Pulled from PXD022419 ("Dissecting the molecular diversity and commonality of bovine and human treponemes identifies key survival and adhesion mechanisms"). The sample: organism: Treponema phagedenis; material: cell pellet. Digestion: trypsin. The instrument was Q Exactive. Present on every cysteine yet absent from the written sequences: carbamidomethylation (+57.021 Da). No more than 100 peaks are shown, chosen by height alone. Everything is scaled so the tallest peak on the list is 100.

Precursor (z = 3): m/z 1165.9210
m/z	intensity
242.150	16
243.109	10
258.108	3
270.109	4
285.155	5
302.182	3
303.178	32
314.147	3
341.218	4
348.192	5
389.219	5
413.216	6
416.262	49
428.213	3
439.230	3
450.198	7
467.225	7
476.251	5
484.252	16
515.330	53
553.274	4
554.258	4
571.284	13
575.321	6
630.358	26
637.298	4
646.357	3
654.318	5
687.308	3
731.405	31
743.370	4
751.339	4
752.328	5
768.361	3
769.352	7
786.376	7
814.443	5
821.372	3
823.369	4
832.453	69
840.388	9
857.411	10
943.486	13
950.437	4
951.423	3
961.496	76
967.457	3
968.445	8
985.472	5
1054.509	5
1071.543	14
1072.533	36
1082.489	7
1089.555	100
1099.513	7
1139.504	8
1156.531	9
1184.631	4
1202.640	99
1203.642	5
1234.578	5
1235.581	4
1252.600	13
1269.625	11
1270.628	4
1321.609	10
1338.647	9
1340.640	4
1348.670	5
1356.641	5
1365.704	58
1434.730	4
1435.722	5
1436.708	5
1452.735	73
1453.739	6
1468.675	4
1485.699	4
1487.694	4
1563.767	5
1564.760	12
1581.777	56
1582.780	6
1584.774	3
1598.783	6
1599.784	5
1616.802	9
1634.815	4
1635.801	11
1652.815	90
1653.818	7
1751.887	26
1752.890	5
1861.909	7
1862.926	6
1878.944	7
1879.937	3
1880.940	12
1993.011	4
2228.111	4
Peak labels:
- 303.18: y2+
- 416.26: y3+
- 515.33: y4+
- 630.36: y5+
- 731.41: y6+
- 832.45: y7+
- 961.50: y8+
- 1089.56: y9+
- 1202.64: y10+
- 1365.70: y11+
- 1452.74: y12+
- 1581.78: y13+
- 1652.82: y14+
- 1751.89: y15+
- 1993.01: y17+
- 285.16: b3+
- 413.22: b4+
- 484.25: b5+
- 571.28: b6+
- 786.38: b8+
- 857.41: b9+
- 985.47: b10+
- 1099.51: b11+
- 1156.53: b12+
- 1269.63: b13+
- 1356.64: b14+
- 1616.80: b16+
- 814.44: y7-H2O+
- 943.49: y8-H2O+
- 1071.54: y9-H2O+
- 1072.53: y9-NH3+
- 1184.63: y10-H2O+
- 1348.67: y11-NH3+
- 1434.73: y12-H2O+
- 1563.77: y13-H2O+
- 1564.76: y13-NH3+
- 1634.82: y14-H2O+
- 1635.80: y14-NH3+
- 467.23: b5-NH3+
- 553.27: b6-H2O+
- 554.26: b6-NH3+
- 654.32: b7-H2O+
- 768.36: b8-H2O+
- 769.35: b8-NH3+
- 840.39: b9-NH3+
- 967.46: b10-H2O+
- 968.45: b10-NH3+
- 1082.49: b11-NH3+
- 1139.50: b12-NH3+
- 1252.60: b13-NH3+
- 1338.65: b14-H2O+
- 1485.70: b15-H2O+
- 1598.78: b16-H2O+
- 242.15: internal IQ
- 243.11: internal NQ
- 258.11: internal QE
- 314.15: internal NQA
- 341.22: internal IQV
- 348.19: internal ISF
- 389.22: internal FIQ
- 428.21: internal QVAE
- 476.25: internal SFIQ
- 1203.64: y10+ isotope
- 1270.63: b13+ isotope
- 1435.72: y12-H2O+ isotope
- 1453.74: y12+ isotope
- 1582.78: y13+ isotope
- 1599.78: b16-H2O+ isotope
- 1653.82: y14+ isotope
- 1752.89: y15+ isotope
Top candidate: GLNQASTNAQNGISFIQVAESYLQETTDVIQR
Certainty: high, 99%
Modified residues: none; Backbone bonds with an ion: 27 of 31; Precursor neutral mass: 3494.741 Da